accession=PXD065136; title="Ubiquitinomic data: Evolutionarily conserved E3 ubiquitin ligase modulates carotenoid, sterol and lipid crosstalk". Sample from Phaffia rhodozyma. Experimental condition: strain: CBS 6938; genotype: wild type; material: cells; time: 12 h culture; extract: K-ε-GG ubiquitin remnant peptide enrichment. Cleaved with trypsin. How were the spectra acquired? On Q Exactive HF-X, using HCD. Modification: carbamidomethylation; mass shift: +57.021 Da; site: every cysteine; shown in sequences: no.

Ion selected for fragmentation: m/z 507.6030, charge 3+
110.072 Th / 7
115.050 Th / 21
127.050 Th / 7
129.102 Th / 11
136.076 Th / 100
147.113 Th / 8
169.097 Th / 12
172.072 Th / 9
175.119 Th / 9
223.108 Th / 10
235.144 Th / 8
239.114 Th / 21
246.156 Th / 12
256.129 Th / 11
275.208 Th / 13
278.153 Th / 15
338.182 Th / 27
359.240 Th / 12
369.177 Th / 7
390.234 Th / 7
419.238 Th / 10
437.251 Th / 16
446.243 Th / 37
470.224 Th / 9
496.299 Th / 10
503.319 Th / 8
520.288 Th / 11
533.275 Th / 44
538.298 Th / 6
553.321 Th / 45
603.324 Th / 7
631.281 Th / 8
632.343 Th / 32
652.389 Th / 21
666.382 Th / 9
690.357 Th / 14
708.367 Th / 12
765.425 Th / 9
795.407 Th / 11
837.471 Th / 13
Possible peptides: {"TPAEAINGTYIDKK": "90%"}
Mods: none; Theoretical neutral mass: 1519.7882 Da; Mass error: -0.7 ppm; Share of listed intensity explained: 26%; Backbone bonds with an ion: 6 of 13; Protein match: 40s ribosomal protein s11 (A0A0F7SWC9); Residues the ladder does not order: T1-A5, I6-T9
Fragment ions: [(136.076, "immonium Y"), (275.208, "y(2)"), (129.102, "y(1)-18"), (666.382, "y(5)"), (470.224, "b(5)"), (147.113, "y(1)"), (503.319, "y(4)"), (369.177, "int. PAEA"), (390.234, "y(3)")]